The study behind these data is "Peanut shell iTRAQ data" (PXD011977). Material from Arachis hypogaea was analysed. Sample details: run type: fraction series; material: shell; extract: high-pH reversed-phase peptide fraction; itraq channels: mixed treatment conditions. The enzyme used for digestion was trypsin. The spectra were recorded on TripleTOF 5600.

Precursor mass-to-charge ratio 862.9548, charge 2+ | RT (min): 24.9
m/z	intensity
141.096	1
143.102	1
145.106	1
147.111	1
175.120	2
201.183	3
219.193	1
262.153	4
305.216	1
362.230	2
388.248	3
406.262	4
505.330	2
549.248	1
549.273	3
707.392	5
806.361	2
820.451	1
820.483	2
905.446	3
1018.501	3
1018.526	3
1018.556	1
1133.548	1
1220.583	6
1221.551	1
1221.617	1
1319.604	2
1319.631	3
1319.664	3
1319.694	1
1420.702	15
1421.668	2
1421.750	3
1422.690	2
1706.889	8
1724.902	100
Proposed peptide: [iTRAQ8plex]-TVSDIVQEASESR [0.99]
Modified residues: an iTRAQ 8-plex tag on the N-terminus
Elemental formula: C64[13C]7H121N20[15N]O28
Calculated monoisotopic mass: 1723.8895 Da
Precursor error: +3.2 ppm
Explained intensity: 71%
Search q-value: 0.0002
Neutral mass: 1723.895 Da
Stretches of unproven order: Q7-E8, A9-E11
Ion assignments: 175.120 y1, 262.153 y2, 305.216 cleaved tag, 406.262 b1, 505.330 b2, 549.273 y5, 707.392 b4, 806.361 y7, 820.483 b5, 905.446 y8, 1018.526 y9, 1133.548 y10, 1220.583 y11, 1319.631 y12, 1724.902 parent